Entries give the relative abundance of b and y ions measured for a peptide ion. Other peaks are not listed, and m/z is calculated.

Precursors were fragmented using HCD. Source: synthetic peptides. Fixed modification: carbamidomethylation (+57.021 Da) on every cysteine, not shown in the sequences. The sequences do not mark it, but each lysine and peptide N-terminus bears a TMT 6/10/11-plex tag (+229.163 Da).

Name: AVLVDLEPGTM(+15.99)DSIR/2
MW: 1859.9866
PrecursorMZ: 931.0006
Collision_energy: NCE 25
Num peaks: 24
175.119 19 y1
288.203 3 y2
301.207 39 b1
375.235 54 y3
400.276 58 b2
490.262 4 y4
513.360 56 b3
612.428 51 b4
637.297 1 y5
727.455 96 b5
738.345 1 y6
795.367 2 y7
840.539 25 b6
892.419 80 y8
969.582 100 b7
1021.462 13 y9
1123.656 1 b9
1134.546 41 y10
1224.704 1 b10
1249.573 20 y11
1348.641 13 y12
1461.725 13 y13
1486.766 7 b12
1686.882 2 b14

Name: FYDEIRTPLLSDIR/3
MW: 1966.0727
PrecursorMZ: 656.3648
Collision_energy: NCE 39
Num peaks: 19
175.119 16 y1
288.203 100 y2
377.239 5 b1
490.262 1 y4
527.282 5 b6++
540.302 2 b2
577.806 1 b7++
592.362 6 y10++
603.346 2 y5
655.329 13 b3
656.883 3 y11++
682.874 3 b9++
716.430 1 y6
739.416 2 b10++
782.932 1 b11++
784.371 8 b4
813.483 5 y7
840.446 24 b12++
914.531 2 y8

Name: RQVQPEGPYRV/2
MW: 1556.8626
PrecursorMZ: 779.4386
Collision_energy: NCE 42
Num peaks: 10
386.271 49 b1
484.280 21 b6++
512.790 29 b7++
591.325 100 y5
613.398 25 b3
741.457 44 b4
817.420 30 y7
967.552 45 b6
1044.547 19 y9
1172.606 14 y10

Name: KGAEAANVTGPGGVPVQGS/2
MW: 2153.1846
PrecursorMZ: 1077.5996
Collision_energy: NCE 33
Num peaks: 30
106.050 3 y1
291.130 37 y3
390.198 4 y4
487.251 100 y5
586.320 4 y6
587.428 10 b1
644.450 2 b2
650.885 25 b9++
679.396 27 b10++
715.487 4 b3
727.922 2 b11++
756.433 20 b12++
784.943 59 b13++
797.415 8 y9
834.478 43 b14++
844.529 9 b4
854.437 6 y10
883.004 2 b15++
915.566 6 b5
932.538 4 b16++
955.484 2 y11
986.604 7 b6
996.568 2 b17++
1100.646 16 b7
1199.715 19 b8
1300.763 13 b9
1357.784 12 b10
1511.858 2 b12
1568.880 6 b13
1667.948 8 b14

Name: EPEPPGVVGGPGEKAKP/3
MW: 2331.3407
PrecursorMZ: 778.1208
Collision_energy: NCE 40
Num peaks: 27
116.071 1 y1
359.213 100 b1
451.315 4 y4++
456.266 12 b2
473.328 12 y2
515.837 3 y5++
544.366 12 y3
585.308 74 b3
592.874 21 y7++
621.385 15 y8++
649.895 26 y9++
682.361 8 b4
699.429 20 y10++
748.964 3 y11++
777.474 15 y12++
826.001 25 y13++
836.435 22 b6
874.527 65 y14++
894.998 4 b14++
901.624 9 y4
935.504 13 b7
987.575 4 y16++
1034.572 7 b8
1184.740 11 y7
1241.762 7 y8
1298.783 11 y9
1397.852 7 y10

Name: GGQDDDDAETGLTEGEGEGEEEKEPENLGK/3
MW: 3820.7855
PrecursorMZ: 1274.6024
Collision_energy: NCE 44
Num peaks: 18
287.192 24 b1
344.213 19 b2
376.276 29 y1
433.297 49 y2
472.272 25 b3
546.381 21 y3
587.299 56 b4
660.424 24 y4
702.326 48 b5
789.467 6 y5
817.353 47 b6
886.520 53 y6
932.379 100 b7
1003.417 23 b8
1015.562 7 y7
1132.459 26 b9
1233.507 5 b10
1290.528 14 b11